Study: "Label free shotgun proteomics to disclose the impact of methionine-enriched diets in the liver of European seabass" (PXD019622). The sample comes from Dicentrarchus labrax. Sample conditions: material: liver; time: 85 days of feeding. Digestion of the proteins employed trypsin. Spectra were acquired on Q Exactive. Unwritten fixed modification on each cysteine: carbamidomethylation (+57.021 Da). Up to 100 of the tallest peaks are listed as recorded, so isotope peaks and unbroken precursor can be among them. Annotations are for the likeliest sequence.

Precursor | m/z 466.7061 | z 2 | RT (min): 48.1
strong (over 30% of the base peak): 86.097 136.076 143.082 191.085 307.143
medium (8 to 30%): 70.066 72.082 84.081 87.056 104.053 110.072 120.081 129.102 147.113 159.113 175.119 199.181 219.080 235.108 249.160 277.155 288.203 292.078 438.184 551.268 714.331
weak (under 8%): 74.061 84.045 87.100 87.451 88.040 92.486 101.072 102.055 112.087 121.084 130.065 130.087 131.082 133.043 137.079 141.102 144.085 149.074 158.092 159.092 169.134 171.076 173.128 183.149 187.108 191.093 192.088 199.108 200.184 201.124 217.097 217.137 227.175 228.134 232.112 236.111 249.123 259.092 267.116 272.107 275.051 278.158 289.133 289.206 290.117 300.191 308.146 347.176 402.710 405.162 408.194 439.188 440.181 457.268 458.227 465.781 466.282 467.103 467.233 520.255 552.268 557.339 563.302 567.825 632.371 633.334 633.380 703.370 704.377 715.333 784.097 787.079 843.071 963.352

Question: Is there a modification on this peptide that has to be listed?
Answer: No modification to report.

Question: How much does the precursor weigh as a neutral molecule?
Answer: 931.398 Da, the result of (m/z minus 1.00728) times 2.

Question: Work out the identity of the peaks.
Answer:
84.081,imm(K-NH3)
86.097,imm(L/I)
87.100,imm(L/I) 13C
104.053,imm(M)
129.102,y1-H2O
130.087,y1-NH3
133.043,imm(C(cam))
136.076,imm(Y)
137.079,imm(Y) 13C
147.113,y1
191.085,a2
192.088,a2 13C
219.080,b2
289.133,y2-H2O
290.117,y2-NH3
307.143,y2
308.146,y2 13C
405.162,internal-LMC
408.194,internal-MYL
438.184,y3
439.188,y3 13C
551.268,y4
552.268,y4 13C
714.331,y5
715.333,y5 13C

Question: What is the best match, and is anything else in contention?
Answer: {"SMYLMCK": "99%"}

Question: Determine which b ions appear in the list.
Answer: b2.

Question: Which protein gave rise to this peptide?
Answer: Dehydrogenase/reductase SDR family member 6 (A0A8C4DI87), residues 132 to 138 (not unique: other genes encoding it, 1).

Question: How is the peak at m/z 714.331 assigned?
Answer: The peak at m/z 714.331 comes from y5, that is, the last 5 residues (YLMCK), charge 1+.